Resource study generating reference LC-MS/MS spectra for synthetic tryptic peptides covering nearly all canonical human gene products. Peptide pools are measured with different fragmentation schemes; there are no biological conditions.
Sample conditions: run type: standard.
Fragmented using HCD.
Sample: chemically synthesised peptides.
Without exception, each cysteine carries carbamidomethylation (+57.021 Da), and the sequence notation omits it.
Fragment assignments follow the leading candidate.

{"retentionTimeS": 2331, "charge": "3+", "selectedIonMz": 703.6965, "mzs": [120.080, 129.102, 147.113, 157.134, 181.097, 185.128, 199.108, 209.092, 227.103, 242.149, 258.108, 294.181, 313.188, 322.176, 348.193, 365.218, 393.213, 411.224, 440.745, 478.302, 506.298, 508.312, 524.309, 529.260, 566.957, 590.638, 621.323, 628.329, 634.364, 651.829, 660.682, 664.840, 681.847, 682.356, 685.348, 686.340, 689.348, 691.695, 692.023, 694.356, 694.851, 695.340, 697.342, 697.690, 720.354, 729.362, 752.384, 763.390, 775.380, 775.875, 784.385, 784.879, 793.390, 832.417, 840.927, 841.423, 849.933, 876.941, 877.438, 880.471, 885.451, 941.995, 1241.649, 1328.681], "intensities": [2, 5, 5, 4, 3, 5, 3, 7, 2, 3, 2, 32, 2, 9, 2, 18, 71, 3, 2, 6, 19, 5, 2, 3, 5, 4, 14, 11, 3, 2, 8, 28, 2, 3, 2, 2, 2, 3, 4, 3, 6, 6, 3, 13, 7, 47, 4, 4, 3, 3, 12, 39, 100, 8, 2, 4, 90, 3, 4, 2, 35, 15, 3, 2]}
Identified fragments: 120.080 [immonium F], 129.102 [y1-H2O], 147.113 [y1], 157.134 [int(LA-CO)], 185.128 [int(LA)], 199.108 [a2], 209.092 [b2-H2O], 227.103 [b2], 242.149 [int(LQ)], 258.108 [int(QE)], 313.188 [int(ALQ)], 322.176 [b3-H2O], 393.213 [b4-H2O], 411.224 [b4], 440.745 [y7^2], 506.298 [b5-H2O], 508.312 [y4], 524.309 [b5], 590.638 [y15^3], 621.323 [y10^2], 628.329 [y16^3], 660.682 [y17^3], 664.840 [y11^2], 697.690 [prec-H2O^3], 720.354 [y12-H2O^2], 729.362 [y12^2], 752.384 [y6], 784.385 [y13-H2O^2], 784.879 [y13-NH3^2], 793.390 [y13^2], 840.927 [y14-H2O^2], 841.423 [y14-NH3^2], 849.933 [y14^2], 876.941 [y15-NH3^2], 877.438 [y15-NH3^2+i], 880.471 [y7], 885.451 [y15^2], 941.995 [y16^2], 1241.649 [y10], 1328.681 [y11]
Hits:
- EPLALQESPTYKEDTFLK - 98%
Modified residues: none
Elemental formula: C96H149N21O32
Measured neutral mass: 2108.068 Da
Residues whose order the peaks leave open: P9-Y11, E13-D14, T15-L17